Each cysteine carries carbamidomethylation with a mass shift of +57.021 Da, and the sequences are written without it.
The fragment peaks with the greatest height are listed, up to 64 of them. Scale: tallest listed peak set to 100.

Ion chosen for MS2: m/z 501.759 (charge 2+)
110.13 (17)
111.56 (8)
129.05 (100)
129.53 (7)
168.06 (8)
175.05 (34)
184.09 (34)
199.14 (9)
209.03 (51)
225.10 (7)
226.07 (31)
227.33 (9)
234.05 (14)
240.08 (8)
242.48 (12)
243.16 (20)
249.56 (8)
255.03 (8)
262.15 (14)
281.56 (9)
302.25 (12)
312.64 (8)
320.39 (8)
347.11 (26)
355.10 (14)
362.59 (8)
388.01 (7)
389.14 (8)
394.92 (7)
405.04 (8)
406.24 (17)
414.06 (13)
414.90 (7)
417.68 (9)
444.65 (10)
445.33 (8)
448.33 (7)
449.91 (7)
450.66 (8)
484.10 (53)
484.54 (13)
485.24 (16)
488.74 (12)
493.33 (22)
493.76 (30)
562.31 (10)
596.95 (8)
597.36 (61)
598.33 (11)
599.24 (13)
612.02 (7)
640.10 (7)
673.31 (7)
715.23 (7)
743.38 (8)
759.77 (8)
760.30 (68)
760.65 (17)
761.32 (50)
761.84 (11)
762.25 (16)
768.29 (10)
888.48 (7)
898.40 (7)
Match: NKYLHGDR 99%
Formula: C43H67N15O13
Monoisotopic mass: 1001.5043 Da
Protein match: Complement factor H (Cfh, P06909)
Position in protein: 1070-1077
Protein's organism: Mus musculus
Measured neutral mass: 1001.503 Da
Order not shown by the fragments: G6-D7
Ion assignments: 110.13: immonium H, 175.05: y1, 225.10: b2-H2O, 226.07: b2-NH3, 243.16: b2, 347.11: y3, 389.14: b3-NH3, 406.24: b3, 484.10: y4, 597.36: y5, 598.33: y5 13C, 743.38: y6-NH3, 760.30: y6, 888.48: y7

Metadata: This one is from Mus musculus. Protein cleavage by trypsin. Fragments were measured at unit resolution, so match them within 0.5 m/z.